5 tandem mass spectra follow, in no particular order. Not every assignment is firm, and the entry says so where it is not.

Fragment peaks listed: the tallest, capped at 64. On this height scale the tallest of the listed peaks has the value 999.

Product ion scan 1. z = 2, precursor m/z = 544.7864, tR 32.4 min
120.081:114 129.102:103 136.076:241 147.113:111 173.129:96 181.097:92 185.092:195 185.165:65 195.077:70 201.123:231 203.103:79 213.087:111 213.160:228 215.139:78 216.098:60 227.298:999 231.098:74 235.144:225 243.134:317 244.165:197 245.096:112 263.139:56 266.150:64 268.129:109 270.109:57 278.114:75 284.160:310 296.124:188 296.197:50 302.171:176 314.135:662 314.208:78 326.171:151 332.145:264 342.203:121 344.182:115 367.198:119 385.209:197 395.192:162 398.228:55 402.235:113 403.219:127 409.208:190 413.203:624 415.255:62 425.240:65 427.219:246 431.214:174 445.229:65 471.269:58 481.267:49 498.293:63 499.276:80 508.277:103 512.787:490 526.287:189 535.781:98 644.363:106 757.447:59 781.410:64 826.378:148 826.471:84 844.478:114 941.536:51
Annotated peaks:
147.113: y1 +K
244.165: y2 +P
402.235: y4 +SA
644.363: y6 +EI
757.447: y7 +L
844.478: y8 +S
941.536: y9 +P
471.269: y9++
245.096: b2 +M(+15.99)P
129.102: y1-H2O
385.209: y4-NH3
498.293: y5-NH3
826.471: y8-H2O
181.097: b2-CH4SO
268.129: b3-CH4SO
781.410: b8-CH4SO
512.787: prec-CH4SO++
535.781: prec-H2O++
Peptide call: M(+15.99)PSLEISAPK (prob. 90%)
Mods: oxidation on M1
Elemental formula: C47H81N11O16S
Error: -0.1 ppm
Explained intensity: 22%
Backbone bonds with an ion: 7 of 9
Protein match: Neuroblast differentiation-associated protein AHNAK (AHNAK, Q09666)

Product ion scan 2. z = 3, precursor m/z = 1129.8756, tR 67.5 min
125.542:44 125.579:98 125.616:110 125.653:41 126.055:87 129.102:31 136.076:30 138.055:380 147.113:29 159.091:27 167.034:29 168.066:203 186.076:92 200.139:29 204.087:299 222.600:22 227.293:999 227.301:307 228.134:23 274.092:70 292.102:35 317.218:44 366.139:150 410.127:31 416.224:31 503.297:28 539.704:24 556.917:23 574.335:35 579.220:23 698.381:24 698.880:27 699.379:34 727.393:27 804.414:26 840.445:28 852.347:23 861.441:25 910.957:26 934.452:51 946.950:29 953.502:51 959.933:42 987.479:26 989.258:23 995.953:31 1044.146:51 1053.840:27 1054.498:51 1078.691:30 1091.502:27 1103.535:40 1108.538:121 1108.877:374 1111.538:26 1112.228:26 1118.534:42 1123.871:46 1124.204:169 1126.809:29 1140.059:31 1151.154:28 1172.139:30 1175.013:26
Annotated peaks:
147.113: y1 +K
317.218: y3 +GI
503.297: y4 +W
574.335: y5 +A
861.441: y8 +ATD
1091.502: y10 +DD
959.933: y17++
228.134: b2 +NL
934.452: b16++
129.102: y1-H2O
1140.059: b20-H2O++
200.139: a2
1108.538: prec-CH4SO+++
1123.871: prec-H2O+++
1124.204: prec-NH3+++
159.091: immonium W
1108.877: prec-CH4SO+++ 13C
Peptide call: NLSQILSDREEIAHNM(+15.99)QSTLDDATDAWGIK (prob. 90%)
Mods: oxidation on M16
Elemental formula: C142H227N41O53S
Error: +0.0 ppm
Explained intensity: 22%
Backbone bonds with an ion: 9 of 29
Protein match: Stomatin (STOM, P27105)

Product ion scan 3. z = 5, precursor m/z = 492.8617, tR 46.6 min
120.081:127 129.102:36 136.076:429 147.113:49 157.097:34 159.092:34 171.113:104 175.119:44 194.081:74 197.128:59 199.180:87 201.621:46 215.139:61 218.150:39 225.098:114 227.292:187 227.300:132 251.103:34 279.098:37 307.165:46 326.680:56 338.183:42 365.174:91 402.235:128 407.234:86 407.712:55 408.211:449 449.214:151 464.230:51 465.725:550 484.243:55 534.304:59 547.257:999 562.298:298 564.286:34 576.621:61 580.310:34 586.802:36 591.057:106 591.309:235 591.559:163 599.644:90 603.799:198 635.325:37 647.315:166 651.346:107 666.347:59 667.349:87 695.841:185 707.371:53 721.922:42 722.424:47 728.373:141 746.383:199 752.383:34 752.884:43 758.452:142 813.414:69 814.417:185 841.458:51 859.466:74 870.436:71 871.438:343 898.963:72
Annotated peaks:
147.113: y1 +K
218.150: y2 +A
402.235: y4 +PS
201.621: y4++
721.922: y13++
898.963: b16++
599.644: b16+++
129.102: y1-H2O
136.076: immonium Y
159.092: immonium W
722.424: y13++ 13C
Peptide call: VSHQAGDHWLIRGPLEYVPSAK (prob. 60%)

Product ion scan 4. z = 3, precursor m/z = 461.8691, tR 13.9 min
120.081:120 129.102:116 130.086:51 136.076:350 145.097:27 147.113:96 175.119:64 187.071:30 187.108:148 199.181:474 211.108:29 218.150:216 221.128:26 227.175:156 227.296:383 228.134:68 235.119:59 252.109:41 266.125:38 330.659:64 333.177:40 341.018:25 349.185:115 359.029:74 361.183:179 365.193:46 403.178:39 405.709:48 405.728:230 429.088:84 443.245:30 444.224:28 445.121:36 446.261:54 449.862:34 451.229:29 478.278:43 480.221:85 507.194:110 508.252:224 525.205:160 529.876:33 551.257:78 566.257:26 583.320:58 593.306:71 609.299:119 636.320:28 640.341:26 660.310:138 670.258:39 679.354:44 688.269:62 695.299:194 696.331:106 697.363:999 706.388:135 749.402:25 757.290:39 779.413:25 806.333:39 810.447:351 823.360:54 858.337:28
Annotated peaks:
175.119: y1 +R
361.183: y3 +GE
508.252: y4 +F
609.299: y5 +T
696.331: y6 +S
266.125: b2 +HQ
525.205: b5 +DGS
688.269: b6 +Y
507.194: b5-H2O
670.258: b6-H2O
757.290: b7-H2O
858.337: b8-H2O
120.081: immonium F
136.076: immonium Y
Peptide call: HQDGSYSTFGER (prob. 99%)
Mods: none
Elemental formula: C58H82N18O22
Error: +0.3 ppm
Explained intensity: 23%
Backbone bonds with an ion: 7 of 11
Protein match: Pregnancy zone protein (PZP, P20742)
Probably co-isolated: ILGGHLDAK [z=2] - y1 147.113, y2 218.150, b2 227.175, y3 333.177, y4 446.261, b5 478.278, y5 583.320, y6 640.341, y7 697.363, b7 706.388, y8 810.447

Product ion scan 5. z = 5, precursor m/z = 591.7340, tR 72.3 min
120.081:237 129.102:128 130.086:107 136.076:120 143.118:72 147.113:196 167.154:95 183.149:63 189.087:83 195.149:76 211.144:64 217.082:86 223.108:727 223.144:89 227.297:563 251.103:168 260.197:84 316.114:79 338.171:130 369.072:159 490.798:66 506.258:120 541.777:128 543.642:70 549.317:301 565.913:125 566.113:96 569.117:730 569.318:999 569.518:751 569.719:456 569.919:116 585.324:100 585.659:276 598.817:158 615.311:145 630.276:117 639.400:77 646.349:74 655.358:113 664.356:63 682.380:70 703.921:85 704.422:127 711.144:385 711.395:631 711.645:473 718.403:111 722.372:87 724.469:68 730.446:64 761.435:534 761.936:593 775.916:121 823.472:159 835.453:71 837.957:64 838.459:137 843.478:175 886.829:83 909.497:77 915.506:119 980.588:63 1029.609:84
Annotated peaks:
147.113: y1 +K
260.197: y2 +L
823.472: y14++
549.317: y14+++
909.497: y16++ +GD
843.478: y22+++
915.506: y24+++ +SE
569.117: y25^5 +P
211.144: b2 +IP
655.358: b12++
664.356: b18+++
129.102: y1-H2O
130.086: y1-NH3
646.349: b12-H2O++
183.149: a2
569.318: y25^5 13C
569.518: y25^5 13C2
569.719: y25^5 13C3
Peptide call: IPSETLNRILGDPEALRDLLNNHILK (prob. 90%)
Mods: none
Elemental formula: C130H220N38O40
Error: -0.4 ppm
Explained intensity: 36%
Backbone bonds with an ion: 8 of 25
Protein match: Transforming growth factor-beta-induced protein ig-h3 (TGFBI, Q15582)

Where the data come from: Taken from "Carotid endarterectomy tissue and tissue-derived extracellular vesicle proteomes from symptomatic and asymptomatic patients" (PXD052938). The sample is from Homo sapiens. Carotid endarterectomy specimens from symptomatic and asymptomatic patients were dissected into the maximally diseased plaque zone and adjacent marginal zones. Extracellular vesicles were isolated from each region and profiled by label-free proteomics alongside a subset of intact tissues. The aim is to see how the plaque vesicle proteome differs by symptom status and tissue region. Tissue was pulverised and extracted in RIPA buffer. EVs were isolated by collagenase digestion, size exclusion chromatography and density gradient ultracentrifugation. Digestion used the PreOmics iST kit (Lys-C/trypsin). Label-free LC-MS/MS was run on an Orbitrap Exploris 480. Digest: trypsin. Peptides were fragmented with HCD and the spectra were recorded on Orbitrap Exploris 480.